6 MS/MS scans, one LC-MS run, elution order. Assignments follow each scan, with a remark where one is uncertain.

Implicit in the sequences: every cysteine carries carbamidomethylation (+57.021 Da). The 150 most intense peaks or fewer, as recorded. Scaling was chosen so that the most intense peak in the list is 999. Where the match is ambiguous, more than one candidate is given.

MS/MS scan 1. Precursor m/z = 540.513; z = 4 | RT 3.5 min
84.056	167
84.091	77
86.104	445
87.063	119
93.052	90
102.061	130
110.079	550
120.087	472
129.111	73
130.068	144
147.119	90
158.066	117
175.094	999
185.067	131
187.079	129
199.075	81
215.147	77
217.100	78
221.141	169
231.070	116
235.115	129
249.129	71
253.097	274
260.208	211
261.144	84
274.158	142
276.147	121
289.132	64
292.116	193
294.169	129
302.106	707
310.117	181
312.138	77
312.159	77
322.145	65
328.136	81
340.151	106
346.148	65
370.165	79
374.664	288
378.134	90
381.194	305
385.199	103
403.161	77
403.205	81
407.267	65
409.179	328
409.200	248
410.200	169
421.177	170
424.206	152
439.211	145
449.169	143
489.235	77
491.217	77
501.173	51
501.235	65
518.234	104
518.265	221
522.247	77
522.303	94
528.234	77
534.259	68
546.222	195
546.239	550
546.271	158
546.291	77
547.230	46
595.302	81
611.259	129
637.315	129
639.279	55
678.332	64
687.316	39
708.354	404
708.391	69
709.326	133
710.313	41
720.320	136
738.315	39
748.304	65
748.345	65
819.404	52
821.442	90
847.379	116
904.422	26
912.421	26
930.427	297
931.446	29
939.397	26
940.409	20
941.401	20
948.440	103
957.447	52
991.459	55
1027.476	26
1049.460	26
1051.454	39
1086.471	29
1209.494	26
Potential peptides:
  DFLNSNKEM[+15.9949]VEKVSNFNK 45%
Neutral mass: 2158.023 Da
Interpreted peaks: 235.115 a2, 522.247 y4, 595.302 y15+++, 708.354 y6, 819.404 b7, 930.427 b8-H2O, 931.446 b8-NH3, 941.401 b16-NH3++, 948.440 b8

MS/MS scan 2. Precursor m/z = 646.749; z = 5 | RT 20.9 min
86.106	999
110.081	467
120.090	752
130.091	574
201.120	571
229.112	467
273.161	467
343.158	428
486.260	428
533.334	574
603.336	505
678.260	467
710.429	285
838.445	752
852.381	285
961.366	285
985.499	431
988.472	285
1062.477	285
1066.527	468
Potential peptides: none found
Neutral mass: 3228.709 Da

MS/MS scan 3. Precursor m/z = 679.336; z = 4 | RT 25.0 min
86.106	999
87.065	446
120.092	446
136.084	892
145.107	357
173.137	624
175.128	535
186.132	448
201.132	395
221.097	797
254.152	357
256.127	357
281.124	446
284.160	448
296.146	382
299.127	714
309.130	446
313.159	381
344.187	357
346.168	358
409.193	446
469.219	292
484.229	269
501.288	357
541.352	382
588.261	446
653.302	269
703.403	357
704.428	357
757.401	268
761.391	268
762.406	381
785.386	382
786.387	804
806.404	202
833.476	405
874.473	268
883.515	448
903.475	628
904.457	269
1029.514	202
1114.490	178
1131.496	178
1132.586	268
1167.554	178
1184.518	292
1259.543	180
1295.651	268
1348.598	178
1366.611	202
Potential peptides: no confident match
Neutral mass: 2713.315 Da

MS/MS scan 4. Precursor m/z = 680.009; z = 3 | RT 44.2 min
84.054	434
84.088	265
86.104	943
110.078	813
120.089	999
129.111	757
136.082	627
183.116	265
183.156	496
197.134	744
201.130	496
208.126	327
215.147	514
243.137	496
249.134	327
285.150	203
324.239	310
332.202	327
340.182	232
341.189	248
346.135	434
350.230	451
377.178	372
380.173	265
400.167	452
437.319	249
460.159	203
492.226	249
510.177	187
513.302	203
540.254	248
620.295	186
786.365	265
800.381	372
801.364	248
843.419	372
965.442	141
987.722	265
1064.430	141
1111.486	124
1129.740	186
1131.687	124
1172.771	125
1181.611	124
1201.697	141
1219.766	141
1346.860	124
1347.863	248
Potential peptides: no reliable match
Neutral mass: 2037.005 Da

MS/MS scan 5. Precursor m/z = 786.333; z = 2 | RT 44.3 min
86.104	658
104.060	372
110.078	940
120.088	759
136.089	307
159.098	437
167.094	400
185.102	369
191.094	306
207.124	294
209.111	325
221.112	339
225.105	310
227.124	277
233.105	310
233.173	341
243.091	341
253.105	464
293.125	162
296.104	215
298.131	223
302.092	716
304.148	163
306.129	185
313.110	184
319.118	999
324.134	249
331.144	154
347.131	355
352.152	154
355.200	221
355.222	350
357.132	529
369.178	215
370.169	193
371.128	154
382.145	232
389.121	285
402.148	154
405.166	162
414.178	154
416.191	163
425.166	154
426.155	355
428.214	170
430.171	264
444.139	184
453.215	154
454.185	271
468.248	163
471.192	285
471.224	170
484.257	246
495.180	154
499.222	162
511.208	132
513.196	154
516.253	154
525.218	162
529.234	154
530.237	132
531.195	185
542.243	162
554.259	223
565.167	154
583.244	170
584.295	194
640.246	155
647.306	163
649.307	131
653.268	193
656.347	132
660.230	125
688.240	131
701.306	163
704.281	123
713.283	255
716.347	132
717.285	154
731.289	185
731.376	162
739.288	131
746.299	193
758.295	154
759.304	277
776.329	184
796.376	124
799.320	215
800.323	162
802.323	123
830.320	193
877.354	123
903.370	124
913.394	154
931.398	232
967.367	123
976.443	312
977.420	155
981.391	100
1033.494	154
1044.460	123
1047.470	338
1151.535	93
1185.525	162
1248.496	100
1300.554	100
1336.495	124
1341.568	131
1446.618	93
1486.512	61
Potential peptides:
  AHDERDEQETEGR 40%
Neutral mass: 1570.651 Da
Interpreted peaks: 191.094 b2-H2O, 209.111 b2, 306.129 b3-H2O, 324.134 b3, 416.191 y7-NH3++, 701.306 y6-H2O, 981.391 b8, 1248.496 y10

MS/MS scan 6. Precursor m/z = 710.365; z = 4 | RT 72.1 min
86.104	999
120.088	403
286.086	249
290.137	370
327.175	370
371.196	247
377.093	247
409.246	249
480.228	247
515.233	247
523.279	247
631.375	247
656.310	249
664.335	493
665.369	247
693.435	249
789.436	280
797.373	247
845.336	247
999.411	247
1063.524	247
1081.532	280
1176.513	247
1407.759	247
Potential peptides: no confident match
Neutral mass: 2837.431 Da

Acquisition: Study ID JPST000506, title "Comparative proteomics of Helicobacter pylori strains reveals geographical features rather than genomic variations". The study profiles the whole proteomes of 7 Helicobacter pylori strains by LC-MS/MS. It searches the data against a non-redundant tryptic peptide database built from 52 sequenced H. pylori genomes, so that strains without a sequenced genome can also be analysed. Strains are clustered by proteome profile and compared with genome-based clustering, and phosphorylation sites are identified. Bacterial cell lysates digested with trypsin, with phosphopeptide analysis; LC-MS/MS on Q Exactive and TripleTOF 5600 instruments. The sample: organism: Helicobacter pylori. Protein cleavage by trypsin.